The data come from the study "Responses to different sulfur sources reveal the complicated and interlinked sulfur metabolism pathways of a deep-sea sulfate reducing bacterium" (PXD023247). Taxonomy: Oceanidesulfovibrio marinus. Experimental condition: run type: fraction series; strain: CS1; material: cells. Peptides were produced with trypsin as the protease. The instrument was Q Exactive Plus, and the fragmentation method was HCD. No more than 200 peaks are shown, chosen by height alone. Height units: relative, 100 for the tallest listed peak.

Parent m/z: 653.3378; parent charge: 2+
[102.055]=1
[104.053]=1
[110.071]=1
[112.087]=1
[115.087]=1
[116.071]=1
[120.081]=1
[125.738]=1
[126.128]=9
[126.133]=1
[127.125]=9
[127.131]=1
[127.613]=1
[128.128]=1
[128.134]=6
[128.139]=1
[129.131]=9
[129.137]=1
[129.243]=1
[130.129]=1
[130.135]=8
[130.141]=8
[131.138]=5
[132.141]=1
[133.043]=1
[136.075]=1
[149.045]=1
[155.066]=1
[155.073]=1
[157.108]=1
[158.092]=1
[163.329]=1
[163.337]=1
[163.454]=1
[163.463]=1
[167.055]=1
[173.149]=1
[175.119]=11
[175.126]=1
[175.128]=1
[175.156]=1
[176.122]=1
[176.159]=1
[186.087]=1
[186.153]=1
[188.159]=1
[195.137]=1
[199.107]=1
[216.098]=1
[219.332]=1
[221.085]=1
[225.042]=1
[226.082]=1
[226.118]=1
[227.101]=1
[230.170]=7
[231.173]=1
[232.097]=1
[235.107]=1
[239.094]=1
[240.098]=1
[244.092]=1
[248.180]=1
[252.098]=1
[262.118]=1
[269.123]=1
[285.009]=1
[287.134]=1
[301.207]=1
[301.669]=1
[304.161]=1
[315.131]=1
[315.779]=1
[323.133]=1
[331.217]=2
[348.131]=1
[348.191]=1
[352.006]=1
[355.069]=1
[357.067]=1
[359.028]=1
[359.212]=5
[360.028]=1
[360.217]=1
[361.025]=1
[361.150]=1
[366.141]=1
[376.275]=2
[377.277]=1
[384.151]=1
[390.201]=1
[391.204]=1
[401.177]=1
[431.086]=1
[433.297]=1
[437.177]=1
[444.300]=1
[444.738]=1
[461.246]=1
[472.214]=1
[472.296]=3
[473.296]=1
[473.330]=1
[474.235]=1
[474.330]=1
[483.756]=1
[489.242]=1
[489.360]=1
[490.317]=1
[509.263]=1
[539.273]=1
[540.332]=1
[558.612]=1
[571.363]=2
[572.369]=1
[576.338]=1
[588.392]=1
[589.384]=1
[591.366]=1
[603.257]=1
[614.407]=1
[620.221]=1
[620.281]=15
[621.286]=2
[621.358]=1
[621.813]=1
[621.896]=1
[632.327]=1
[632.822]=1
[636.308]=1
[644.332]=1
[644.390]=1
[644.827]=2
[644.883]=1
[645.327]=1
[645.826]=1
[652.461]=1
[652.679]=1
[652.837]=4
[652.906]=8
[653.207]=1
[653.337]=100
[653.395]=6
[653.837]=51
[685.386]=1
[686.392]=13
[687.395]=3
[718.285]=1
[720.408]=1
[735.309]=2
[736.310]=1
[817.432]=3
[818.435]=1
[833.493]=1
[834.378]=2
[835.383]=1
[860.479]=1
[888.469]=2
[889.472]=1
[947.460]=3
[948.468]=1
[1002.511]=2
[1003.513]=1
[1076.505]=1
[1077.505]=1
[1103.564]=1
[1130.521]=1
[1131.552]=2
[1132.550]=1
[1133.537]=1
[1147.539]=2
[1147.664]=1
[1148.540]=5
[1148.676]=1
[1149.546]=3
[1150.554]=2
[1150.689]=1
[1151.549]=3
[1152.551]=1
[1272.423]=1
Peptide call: (tmt)-ELVDMANER
Confidence: high, 99%
Alternative assignments: n/a
Modified residues: a TMT 6/10/11-plex tag on the N-terminus; Chemical formula: C51[13C]4H93N14[15N]O19S; Monoisotopic mass: 1304.6597 Da; Explained intensity: 81%; Backbone bonds with an ion: 8 of 8; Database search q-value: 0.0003; From protein: Serine/threonine-protein phosphatase (DQK91_09480, A0A6P1ZGM3); Taxon: Oceanidesulfovibrio marinus; Measured neutral mass: 1304.661 Da; Residues whose order the peaks leave open: none
Fragment assignments: 175.119 -> y1 +R; 304.161 -> y2 +E; 489.242 -> y4 +AN; 620.281 -> y5 +M; 735.309 -> y6 +D; 834.378 -> y7 +V; 947.460 -> y8 +L; 474.235 -> y8(2+); 359.212 -> b1 +(tmt)-E; 472.296 -> b2 +L; 571.363 -> b3 +V; 686.392 -> b4 +D; 817.432 -> b5 +M; 888.469 -> b6 +A; 1002.511 -> b7 +N; 1131.552 -> b8 +E; 157.108 -> y1-H2O; 158.092 -> y1-NH3; 287.134 -> y2-NH3; 401.177 -> y3-NH3; 472.214 -> y4-NH3; 603.257 -> y5-NH3; 718.285 -> y6-NH3; 331.217 -> a1; 444.300 -> a2; 860.479 -> a6; 1103.564 -> a8; 644.332 -> parent-H2O(2+); 644.827 -> parent-NH3(2+); 653.337 -> parent(2+); 186.087 -> int AN; 216.098 -> int NE-CO; 226.082 -> int NE-H2O; 244.092 -> int NE; 315.131 -> int ANE; 102.055 -> imm. E; 104.053 -> imm. M; 112.087 -> imm. R-NH3; 230.170 -> cleaved tag; 126.128 -> reporter; 126.133 -> reporter; 127.125 -> reporter; 127.131 -> reporter; 128.128 -> reporter; 128.134 -> reporter; 128.139 -> reporter; 129.131 -> reporter; 129.137 -> reporter; 130.129 -> reporter; 130.135 -> reporter; 130.141 -> reporter; 131.138 -> reporter; 132.141 -> reporter M+1; 231.173 -> cleaved tag M+1; 360.217 -> b1 M+1; 473.296 -> b2 M+1; 572.369 -> b3 M+1; 621.286 -> y5 M+1; 645.327 -> parent-NH3(2+) M+1; 645.826 -> parent-NH3(2+) M+2; 653.837 -> parent(2+) M+1; 687.395 -> b4 M+1; 736.310 -> y6 M+1; 818.435 -> b5 M+1; 835.383 -> y7 M+1; 889.472 -> b6 M+1; 948.468 -> y8 M+1; 1003.513 -> b7 M+1; 1132.550 -> b8 M+1